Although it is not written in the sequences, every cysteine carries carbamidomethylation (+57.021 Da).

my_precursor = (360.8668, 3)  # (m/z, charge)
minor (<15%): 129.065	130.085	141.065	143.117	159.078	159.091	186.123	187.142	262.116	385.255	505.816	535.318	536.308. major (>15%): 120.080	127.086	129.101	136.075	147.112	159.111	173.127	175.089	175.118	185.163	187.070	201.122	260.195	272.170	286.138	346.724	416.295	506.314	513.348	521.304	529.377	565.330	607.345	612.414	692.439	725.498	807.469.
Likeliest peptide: AMADYIIKR [very high]
PTMs: none
Chemical formula: C48H81N13O13S
Theoretical neutral mass: 1079.5798 Da
Precursor mass error: -1.1 ppm
Bond coverage: 5 of 8
Measured neutral mass: 1079.579 Da
Residues whose order the peaks leave open: A1-A3, I7-K8
Identified fragments:
- y(1), 175.12
- y(3), 416.30
- y(4), 529.38
- y(5), 692.44
- y(5) 2+, 346.72
- y(6), 807.47
- a(2), 175.09
- imm Y, 136.08

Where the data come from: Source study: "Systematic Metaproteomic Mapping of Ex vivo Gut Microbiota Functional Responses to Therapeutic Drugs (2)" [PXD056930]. Experimental condition: organism: human gut metagenome; material: feces (ex vivo cultured gut microbiota). Peptides were produced with trypsin as the protease. Precursors were fragmented using HCD; instrument: Orbitrap Exploris 480.